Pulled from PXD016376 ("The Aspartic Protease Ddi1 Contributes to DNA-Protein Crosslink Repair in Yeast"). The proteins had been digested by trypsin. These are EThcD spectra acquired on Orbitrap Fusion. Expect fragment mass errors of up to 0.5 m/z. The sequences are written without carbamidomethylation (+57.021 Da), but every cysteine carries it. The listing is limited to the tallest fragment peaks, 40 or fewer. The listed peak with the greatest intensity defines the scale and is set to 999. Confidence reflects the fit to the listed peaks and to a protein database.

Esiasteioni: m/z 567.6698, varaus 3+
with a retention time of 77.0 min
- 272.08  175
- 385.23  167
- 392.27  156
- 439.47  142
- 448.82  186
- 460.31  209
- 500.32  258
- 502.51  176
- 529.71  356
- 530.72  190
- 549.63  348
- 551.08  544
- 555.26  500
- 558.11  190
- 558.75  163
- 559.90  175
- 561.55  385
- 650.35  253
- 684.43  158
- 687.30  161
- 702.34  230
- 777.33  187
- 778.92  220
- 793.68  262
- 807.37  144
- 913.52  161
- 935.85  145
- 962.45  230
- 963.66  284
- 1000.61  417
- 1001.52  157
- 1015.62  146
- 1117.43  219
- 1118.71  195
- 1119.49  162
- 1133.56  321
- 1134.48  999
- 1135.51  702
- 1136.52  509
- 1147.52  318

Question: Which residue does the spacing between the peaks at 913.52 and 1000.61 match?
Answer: The peaks are 87.09 apart, matching serine (S) with residue mass 87.03.

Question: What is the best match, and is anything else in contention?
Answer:
1. ELISNLLISFVSIPR 0.90

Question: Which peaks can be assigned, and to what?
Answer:
- y2, 272.08
- y3, 385.23
- z5, 555.26
- z6, 702.34
- z9, 1015.62
- z14^2, 778.92
- b7^2, 392.27
- b8^2, 448.82
- c4, 460.31
- c6, 687.30
- c8, 913.52
- c9, 1000.61
- c10, 1147.52
- parent-H2O^3, 561.55

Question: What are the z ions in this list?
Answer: z5, z6, z9 and z14.

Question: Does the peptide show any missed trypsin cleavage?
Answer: Missed cleavages: none.